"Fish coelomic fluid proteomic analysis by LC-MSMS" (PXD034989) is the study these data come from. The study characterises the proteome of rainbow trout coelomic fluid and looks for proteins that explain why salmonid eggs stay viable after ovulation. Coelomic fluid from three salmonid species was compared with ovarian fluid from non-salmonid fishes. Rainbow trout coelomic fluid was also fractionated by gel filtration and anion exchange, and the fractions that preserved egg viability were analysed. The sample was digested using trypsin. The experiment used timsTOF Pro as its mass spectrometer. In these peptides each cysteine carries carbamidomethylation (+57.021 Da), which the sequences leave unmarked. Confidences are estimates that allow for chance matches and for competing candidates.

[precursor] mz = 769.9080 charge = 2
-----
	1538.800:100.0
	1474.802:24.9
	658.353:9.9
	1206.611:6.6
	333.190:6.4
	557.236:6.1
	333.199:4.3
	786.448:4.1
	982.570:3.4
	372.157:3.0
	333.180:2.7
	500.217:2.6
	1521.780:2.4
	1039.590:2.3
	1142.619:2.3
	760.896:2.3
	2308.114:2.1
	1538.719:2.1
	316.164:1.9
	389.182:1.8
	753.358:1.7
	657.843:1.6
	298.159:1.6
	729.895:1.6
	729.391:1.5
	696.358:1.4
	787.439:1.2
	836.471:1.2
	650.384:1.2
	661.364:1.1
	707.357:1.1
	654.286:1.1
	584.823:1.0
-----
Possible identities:
#1 [Gln->pyro-Glu]-QLM[Oxidation]QGPVKPLDWK (very high, 99%)
PTMs: cyclisation to pyroglutamate on the N-terminus and oxidation on M3; Chemical formula: C71H111N17O19S; Monoisotopic mass: 1537.7963 Da; Explained intensity: 76%; Backbone bonds with an ion: 8 of 12; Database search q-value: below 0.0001; Neutral mass: 1537.801 Da
Fragment matches: 316.164 (y2-NH3), 333.190 (y2), 372.157 (b3), 389.182 (int(LM[Oxidation]Q)), 500.217 (b4), 557.236 (b5), 650.384 (int(PVKPLD)), 654.286 (b6), 657.843 (y11++), 658.353 (y5), 753.358 (b7), 760.896 (prec-H2O++), 786.448 (y6), 982.570 (y8), 1039.590 (y9), 1142.619 (b11-CH4SO), 1206.611 (b11), 1538.800 (prec)